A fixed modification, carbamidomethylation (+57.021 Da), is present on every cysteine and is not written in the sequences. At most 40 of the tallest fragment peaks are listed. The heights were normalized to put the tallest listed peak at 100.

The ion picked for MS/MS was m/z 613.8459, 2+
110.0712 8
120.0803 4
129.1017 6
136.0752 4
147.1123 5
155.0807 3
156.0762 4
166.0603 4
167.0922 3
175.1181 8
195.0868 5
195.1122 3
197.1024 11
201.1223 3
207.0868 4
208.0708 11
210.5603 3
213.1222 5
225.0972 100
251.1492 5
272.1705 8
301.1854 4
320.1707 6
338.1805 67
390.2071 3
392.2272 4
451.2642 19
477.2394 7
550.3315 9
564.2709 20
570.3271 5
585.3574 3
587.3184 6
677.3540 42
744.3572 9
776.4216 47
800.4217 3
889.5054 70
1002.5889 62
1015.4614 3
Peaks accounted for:
- y1, 175.12
- y4, 390.21
- y5, 477.24
- y6, 564.27
- y7, 677.35
- y8, 776.42
- y9, 889.51
- y10, 1002.59
- y11^2, 570.33
- b2, 225.10
- b3, 338.18
- b4, 451.26
- b5, 550.33
- b2-H2O, 207.09
- b3-H2O, 320.17
- a2, 197.10
- LS internal, 201.12
- HL internal, 251.15
- imm(H), 110.07
Candidate sequences:
- SHLLVLSSGGTR: 99%
Modifications: none
Explained intensity: 84%
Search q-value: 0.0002
Source protein: Uncharacterized protein LOC116290838 (LOC116290838, A0A6P8HMD9)
Residues: 434-445
Observed mass: 1225.677 Da
Residues the ladder does not order: G9-T11

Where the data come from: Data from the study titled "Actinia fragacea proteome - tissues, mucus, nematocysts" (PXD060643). Species of origin: Actinia fragacea. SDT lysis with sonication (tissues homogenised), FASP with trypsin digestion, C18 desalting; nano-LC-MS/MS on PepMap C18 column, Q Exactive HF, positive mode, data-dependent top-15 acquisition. Recorded for this sample: extract: SDT buffer protein extract, trypsin digest. The proteins were cleaved with trypsin. The instrument was Q Exactive HF.